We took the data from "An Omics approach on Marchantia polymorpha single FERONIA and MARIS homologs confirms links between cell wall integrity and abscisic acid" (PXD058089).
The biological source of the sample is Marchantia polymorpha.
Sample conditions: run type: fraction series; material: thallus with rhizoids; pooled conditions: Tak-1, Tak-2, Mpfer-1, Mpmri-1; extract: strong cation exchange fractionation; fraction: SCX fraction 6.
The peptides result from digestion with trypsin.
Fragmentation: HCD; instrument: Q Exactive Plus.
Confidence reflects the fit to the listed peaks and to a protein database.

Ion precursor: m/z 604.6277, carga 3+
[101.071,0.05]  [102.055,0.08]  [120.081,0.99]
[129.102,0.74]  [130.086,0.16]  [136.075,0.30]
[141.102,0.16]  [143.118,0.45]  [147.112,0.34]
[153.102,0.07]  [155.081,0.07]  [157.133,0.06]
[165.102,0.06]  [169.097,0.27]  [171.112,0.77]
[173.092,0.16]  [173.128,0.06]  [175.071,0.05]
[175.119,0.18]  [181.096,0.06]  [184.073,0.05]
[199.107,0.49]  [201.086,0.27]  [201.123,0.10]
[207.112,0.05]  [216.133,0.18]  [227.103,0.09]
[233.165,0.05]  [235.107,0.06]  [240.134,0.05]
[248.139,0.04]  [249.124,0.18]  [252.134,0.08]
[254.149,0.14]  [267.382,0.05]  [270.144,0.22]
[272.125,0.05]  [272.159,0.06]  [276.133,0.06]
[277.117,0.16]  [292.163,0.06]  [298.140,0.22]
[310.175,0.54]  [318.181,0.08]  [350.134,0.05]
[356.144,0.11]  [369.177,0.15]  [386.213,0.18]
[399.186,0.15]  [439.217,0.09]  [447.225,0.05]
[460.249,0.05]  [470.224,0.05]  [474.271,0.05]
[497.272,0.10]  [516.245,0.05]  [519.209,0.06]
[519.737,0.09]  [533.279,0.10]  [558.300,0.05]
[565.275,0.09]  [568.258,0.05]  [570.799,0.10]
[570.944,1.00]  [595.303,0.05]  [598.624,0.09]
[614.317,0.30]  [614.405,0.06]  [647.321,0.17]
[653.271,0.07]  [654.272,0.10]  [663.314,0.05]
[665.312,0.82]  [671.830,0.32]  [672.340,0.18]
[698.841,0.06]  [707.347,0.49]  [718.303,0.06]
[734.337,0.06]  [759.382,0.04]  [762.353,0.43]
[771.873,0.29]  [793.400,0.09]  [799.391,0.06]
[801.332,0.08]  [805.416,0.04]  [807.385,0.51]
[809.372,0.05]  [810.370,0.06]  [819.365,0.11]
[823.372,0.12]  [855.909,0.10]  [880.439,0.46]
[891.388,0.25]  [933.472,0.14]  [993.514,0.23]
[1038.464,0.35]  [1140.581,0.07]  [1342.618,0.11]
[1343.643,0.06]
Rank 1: TPAEAN[+0.9840]SFLSKPEEYK
Estimated probability: 0.99
Modifications: deamidation on N6; Monoisotopic mass: 1810.8625 Da; Backbone bonds with an ion: 15 of 15; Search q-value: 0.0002; Organism: Marchantia polymorpha; Order not shown by the fragments: none
Fragment matches: y1+ at 147.11; y2+ at 310.18; y3+ at 439.22; y4+ at 568.26; y5+ at 665.31; y6+ at 793.40; y7+ at 880.44; y8+ at 993.51; y9+ at 1140.58; y9++ at 570.80; y10++ at 614.32; y11++ at 671.83; y12++ at 707.35; y13++ at 771.87; y14++ at 807.39; y15++ at 855.91; y15+++ at 570.94; b2+ at 199.11; b3+ at 270.14; b4+ at 399.19; b5+ at 470.22; y1-H2O+ at 129.10; y1-NH3+ at 130.09; y2-H2O+ at 292.16; y11-NH3++ at 663.31; y12-NH3++ at 698.84; b2-H2O+ at 181.10; b3-H2O+ at 252.13; b7-H2O+ at 654.27; b8-H2O+ at 801.33; b11-H2O++ at 565.28; a2+ at 171.11; precursor-H2O+++ at 598.62; int. PA-CO at 141.10; int. PA at 169.10; int. AE-CO at 173.09; int. LS-CO at 173.13; int. AE at 201.09; int. LS at 201.12; int. SF-CO at 207.11; int. SK at 216.13; int. PE at 227.10; int. SF at 235.11; int. AEA at 272.13; int. PAE at 298.14; int. N[+0.9840]SF at 350.13; int. PEE at 356.14; int. PAEA at 369.18; int. PEEY at 519.21; E immonium at 102.06; F immonium at 120.08; Y immonium at 136.08